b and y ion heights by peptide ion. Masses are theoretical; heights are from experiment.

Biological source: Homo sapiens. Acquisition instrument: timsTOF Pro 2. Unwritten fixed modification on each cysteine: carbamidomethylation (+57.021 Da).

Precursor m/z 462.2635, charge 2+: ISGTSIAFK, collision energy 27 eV
201.123 (258) "b2"
258.145 (153) "b3"
294.181 (251) "y2"
359.193 (175) "b4"
365.218 (318) "y3"
446.225 (188) "b5"
478.302 (283) "y4"
559.309 (121) "b6"
565.334 (404) "y5"
666.382 (143) "y6"
723.404 (891) "y7"
810.436 (999) "y8"

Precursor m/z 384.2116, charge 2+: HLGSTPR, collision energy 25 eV
251.150 (20) "b2"
460.251 (122) "y4"
517.273 (734) "y5"
593.304 (83) "b6"
630.357 (999) "y6"

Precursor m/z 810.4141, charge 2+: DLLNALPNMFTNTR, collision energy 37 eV
342.202 (401) "b3"
491.257 (464) "y4"
527.282 (844) "b5"
638.326 (77) "y5"
640.366 (697) "b6"
737.419 (436) "b7"
851.462 (169) "b8"
883.409 (70) "y7"
980.462 (999) "y8"
1093.546 (429) "y9"
1164.583 (464) "y10"
1278.626 (70) "y11"

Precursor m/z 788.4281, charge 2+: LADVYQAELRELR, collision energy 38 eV
288.203 (746) "y2"
300.155 (774) "b3"
399.224 (999) "b4"
417.246 (788) "y3"
686.431 (746) "y5"
886.510 (450) "y7"
890.425 (155) "b8"
1159.611 (535) "b10"
1177.632 (281) "y9"
1288.653 (450) "b11"

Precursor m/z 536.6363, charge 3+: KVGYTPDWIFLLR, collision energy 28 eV
274.681 (690) "y4^2"
401.287 (970) "y3"
448.255 (172) "b4"
474.235 (359) "b8^2"
530.303 (733) "y8^2"
530.777 (424) "b9^2"
548.355 (999) "y4"
549.303 (496) "b5"
580.827 (589) "y9^2"
646.356 (417) "b6"
660.853 (93) "b11^2"
661.440 (388) "y5"
740.403 (208) "y12^2"
761.383 (338) "b7"
847.519 (266) "y6"
947.462 (72) "b8"
962.546 (72) "y7"
1060.546 (331) "b9"
1207.615 (302) "b10"

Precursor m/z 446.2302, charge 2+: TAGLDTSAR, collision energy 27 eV
434.236 (182) "y4"
549.263 (362) "y5"
662.347 (125) "y6"
719.368 (999) "y7"
790.405 (136) "y8"

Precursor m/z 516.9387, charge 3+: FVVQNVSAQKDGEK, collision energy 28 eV
247.144 (10) "b2"
276.155 (99) "y2"
333.177 (68) "y3"
346.213 (62) "b3"
352.682 (79) "y6^2"
431.717 (53) "y8^2"
448.204 (87) "y4"
474.271 (12) "b4"
481.251 (103) "y9^2"
538.273 (62) "y10^2"
576.299 (58) "y5"
588.314 (52) "b5"
602.302 (136) "y11^2"
651.836 (999) "y12^2"
687.382 (22) "b6"
701.370 (124) "y13^2"
701.852 (71) "b13^2"
704.357 (72) "y6"
774.414 (11) "b7"
775.394 (111) "y7"
862.427 (141) "y8"
961.495 (101) "y9"
973.510 (22) "b9"
1075.538 (57) "y10"

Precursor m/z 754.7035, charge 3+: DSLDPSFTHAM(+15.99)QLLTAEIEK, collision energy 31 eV
316.150 (388) "b3"
389.239 (374) "y3"
431.177 (401) "b4"
631.837 (255) "y11^2"
690.367 (233) "y6"
786.872 (50) "b14^2"
824.424 (233) "y14^2"
863.378 (310) "b8"
867.940 (210) "y15^2"
916.467 (999) "y16^2"
973.980 (338) "y17^2"
1044.594 (50) "y9"

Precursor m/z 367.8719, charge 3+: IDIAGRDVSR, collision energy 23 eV
229.118 (231) "b2"
262.151 (170) "y2"
345.188 (164) "y6^2"
361.219 (109) "y3"
380.707 (200) "y7^2"
420.732 (115) "b8^2"
437.249 (730) "y8^2"
464.248 (136) "b9^2"
476.246 (109) "y4"
494.762 (999) "y9^2"
632.347 (71) "y5"
760.406 (53) "y7"

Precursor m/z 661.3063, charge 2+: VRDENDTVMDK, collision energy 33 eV
371.204 (911) "b3"
393.180 (705) "y3"
492.249 (955) "y4"
500.246 (999) "b4"
593.296 (823) "y5"
614.289 (925) "b5"
729.316 (573) "b6"
830.364 (984) "b7"
929.432 (309) "b8"
951.409 (602) "y8"
1060.473 (397) "b9"
1066.436 (382) "y9"
1175.500 (720) "b10"

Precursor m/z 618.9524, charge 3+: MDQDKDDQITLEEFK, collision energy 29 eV
247.075 (712) "b2"
488.687 (396) "b8^2"
490.160 (264) "b4"
552.266 (362) "y4"
595.753 (465) "b10^2"
619.301 (522) "y10^2"
665.350 (471) "y5"
733.282 (442) "b6"
740.862 (620) "y12^2"
766.398 (999) "y6"
804.891 (333) "y13^2"
848.309 (241) "b7"
862.405 (224) "y14^2"
879.482 (385) "y7"
976.368 (201) "b8"
1089.452 (126) "b9"

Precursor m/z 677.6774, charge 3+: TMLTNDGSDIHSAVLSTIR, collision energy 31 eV
233.095 (215) "b2"
346.180 (331) "b3"
447.227 (315) "b4"
492.285 (331) "y9^2"
561.270 (397) "b5"
589.367 (326) "y5"
593.264 (265) "b11^2"
678.367 (281) "y13^2"
688.435 (453) "y6"
721.833 (281) "b14^2"
735.881 (563) "y14^2"
759.472 (204) "y7"
792.902 (447) "y15^2"
843.426 (999) "y16^2"
846.504 (309) "y8"
899.968 (889) "y17^2"
935.378 (121) "b9"
965.489 (392) "y18^2"
983.563 (353) "y9"

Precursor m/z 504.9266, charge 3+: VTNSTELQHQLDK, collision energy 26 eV
262.140 (91) "y2"
315.166 (136) "b3"
375.224 (108) "y3"
441.246 (186) "y7^2"
503.282 (275) "y4"
505.767 (131) "y8^2"
556.291 (217) "y9^2"
599.807 (359) "y10^2"
640.341 (272) "y5"
656.828 (686) "y11^2"
707.352 (999) "y12^2"
768.400 (120) "y6"
881.484 (100) "y7"
1010.490 (163) "b9"
1010.527 (115) "y8"
1111.574 (134) "y9"
1198.606 (26) "y10"

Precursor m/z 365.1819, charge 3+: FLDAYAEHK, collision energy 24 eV
284.172 (999) "y2"
376.187 (569) "b3"
413.214 (467) "y3"
417.193 (481) "y7^2"
484.251 (955) "y4"
647.315 (627) "y5"
718.352 (423) "y6"
833.379 (685) "y7"